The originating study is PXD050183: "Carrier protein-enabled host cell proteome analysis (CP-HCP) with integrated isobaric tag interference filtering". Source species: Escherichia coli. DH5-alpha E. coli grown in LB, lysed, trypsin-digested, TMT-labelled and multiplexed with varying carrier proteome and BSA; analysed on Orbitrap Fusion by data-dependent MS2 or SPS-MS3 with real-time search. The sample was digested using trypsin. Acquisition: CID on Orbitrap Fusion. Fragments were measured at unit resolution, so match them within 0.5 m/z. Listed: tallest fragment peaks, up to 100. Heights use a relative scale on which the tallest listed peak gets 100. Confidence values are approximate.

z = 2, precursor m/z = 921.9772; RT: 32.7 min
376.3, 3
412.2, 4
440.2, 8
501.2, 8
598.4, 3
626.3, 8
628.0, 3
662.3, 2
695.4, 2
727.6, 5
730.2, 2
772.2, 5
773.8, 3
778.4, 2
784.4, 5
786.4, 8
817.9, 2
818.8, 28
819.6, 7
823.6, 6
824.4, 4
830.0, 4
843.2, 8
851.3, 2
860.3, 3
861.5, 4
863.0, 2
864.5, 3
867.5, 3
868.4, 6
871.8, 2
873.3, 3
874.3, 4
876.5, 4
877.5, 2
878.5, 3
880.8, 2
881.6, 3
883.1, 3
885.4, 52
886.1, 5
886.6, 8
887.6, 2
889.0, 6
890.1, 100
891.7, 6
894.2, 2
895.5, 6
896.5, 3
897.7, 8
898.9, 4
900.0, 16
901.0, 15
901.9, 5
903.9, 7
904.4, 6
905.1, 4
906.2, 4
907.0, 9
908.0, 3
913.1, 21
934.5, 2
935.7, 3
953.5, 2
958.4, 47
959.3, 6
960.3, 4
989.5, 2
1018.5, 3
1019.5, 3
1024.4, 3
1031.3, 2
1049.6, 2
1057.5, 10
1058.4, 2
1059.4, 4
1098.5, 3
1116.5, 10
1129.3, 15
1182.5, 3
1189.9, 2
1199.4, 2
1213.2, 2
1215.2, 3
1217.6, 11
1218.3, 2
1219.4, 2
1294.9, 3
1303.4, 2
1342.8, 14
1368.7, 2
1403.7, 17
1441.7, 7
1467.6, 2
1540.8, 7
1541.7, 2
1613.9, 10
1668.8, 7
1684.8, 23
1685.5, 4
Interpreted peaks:
  501.2 y4+
  784.4 y7+ +GPE
  885.4 y8+ +T
  1057.5 y10+ +GD
  1217.6 y11+ +C[Carbamidomethyl]
  1403.7 y12+ +W
  440.2 b2+ +[TMT6plex]-PL
  626.3 b3+ +W
  786.4 b4+ +C[Carbamidomethyl]
  958.4 b6+ +GD
  1059.4 b7+ +T
  1116.5 b8+ +G
  1342.8 b10+ +PE
  1441.7 b11+ +V
  1540.8 b12+ +V
  1668.8 b13+ +Q
  867.5 y8-H2O+
  868.4 y8-NH3+
  1199.4 y11-H2O+
  1098.5 b8-H2O+
  412.2 a2+
  598.4 a3+
  913.1 precursor-H2O++
  959.3 b6+ isotope
  1058.4 y10+ isotope
  1541.7 b12+ isotope
Likeliest peptide: [TMT6plex]-PLWC[Carbamidomethyl]GDTGPEVVQR
Estimated probability: 99%
Mods: a TMT 6/10/11-plex tag on the N-terminus and carbamidomethylation on C4; Elemental formula: C78[13C]4H128N21[15N]O24S; Error: +5.5 ppm; Protein: GTP cyclohydrolase 1 type 2 homolog (ybgI, P0AFP8); Position in protein: 154-167; Taxon: Escherichia coli; Order taken from the database: P1-L2, G5-D6, P9-E10